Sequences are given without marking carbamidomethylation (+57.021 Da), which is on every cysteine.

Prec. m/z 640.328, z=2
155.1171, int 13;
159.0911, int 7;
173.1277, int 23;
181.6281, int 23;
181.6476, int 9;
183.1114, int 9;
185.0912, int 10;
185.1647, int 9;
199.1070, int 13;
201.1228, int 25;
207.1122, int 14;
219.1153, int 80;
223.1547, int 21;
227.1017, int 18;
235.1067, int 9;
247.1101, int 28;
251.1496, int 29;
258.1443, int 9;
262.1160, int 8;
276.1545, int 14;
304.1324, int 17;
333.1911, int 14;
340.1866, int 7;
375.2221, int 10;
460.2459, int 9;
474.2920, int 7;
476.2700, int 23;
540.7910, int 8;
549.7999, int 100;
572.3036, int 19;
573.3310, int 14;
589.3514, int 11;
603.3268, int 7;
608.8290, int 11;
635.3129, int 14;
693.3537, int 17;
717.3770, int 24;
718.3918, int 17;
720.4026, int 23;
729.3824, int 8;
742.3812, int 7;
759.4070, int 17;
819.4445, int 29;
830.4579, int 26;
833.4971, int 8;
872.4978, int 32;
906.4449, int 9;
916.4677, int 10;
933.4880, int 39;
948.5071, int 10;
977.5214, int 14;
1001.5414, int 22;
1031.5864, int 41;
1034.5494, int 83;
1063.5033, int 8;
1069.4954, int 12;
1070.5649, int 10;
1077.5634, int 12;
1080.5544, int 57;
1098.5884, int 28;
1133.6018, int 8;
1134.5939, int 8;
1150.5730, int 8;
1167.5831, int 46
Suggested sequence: TTEDIFLGEVR, probable
Elemental formula: C56H90N14O20
Theoretical neutral mass: 1278.6456 Da
Explained intensity: 7%
Peptide ends: one end was not made by the enzyme
Order not shown by the fragments: G8-R11
Fragment annotation:
460.2459: y4
573.3310: y5
720.4026: y6
833.4971: y7
948.5071: y8
1077.5634: y9
185.0912: b2-18

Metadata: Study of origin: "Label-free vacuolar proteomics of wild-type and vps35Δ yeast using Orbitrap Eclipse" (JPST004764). Biological source: Saccharomyces cerevisiae. Vacuole isolation from stationary-phase cells; digestion with the Preomics iST kit; label-free DDA on an Orbitrap Eclipse with FAIMS (-45/-65 V); Proteome Discoverer search against UniProt yeast, 1% FDR. Experimental condition: strain: BY4741; material: isolated vacuoles; genotype: vps35 deletion; time: stationary phase. Protease: trypsin. MS2 spectra: HCD, acquired on Orbitrap Eclipse.